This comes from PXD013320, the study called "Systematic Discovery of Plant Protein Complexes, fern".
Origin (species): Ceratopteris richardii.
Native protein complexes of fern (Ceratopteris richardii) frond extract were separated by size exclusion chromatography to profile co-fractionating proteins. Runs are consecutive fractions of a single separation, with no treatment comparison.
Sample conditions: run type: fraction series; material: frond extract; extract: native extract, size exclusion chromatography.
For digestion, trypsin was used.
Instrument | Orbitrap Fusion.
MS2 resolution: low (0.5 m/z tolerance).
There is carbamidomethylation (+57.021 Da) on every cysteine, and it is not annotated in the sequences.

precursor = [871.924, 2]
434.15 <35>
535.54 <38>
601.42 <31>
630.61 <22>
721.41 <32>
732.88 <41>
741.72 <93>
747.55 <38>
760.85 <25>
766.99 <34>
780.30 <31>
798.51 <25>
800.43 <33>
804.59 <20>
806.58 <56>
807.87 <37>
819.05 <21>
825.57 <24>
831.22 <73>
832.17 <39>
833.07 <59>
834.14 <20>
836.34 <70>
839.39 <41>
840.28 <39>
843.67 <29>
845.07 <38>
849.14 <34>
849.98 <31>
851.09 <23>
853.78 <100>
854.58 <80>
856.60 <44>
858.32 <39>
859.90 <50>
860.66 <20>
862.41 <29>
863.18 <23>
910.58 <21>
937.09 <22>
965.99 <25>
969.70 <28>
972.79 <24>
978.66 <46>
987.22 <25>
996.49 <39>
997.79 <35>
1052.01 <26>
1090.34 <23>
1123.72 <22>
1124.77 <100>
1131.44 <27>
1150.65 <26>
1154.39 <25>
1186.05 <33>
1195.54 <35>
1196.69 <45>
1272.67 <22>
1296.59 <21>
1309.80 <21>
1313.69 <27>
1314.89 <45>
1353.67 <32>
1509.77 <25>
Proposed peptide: LFEGTAQQM[Oxidation]WTSLSK
Match confidence: almost certain
Next best: none in contention
Formula: C77H119N19O25S; Monoisotopic mass: 1741.8345 Da; Backbone bonds with an ion: 9 of 14; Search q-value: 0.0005; Observed mass: 1741.833 Da; Order not fixed by the main ion series: L1-E3, Q8-M9, S12-L13, S14-K15
Labelled peaks:
mz,ion
535.54,y5
601.42,b6-H2O
721.41,y6
747.55,b7
996.49,y8
1124.77,y9
1195.54,y10
1296.59,y11
1309.80,b11
1353.67,y12
1509.77,b13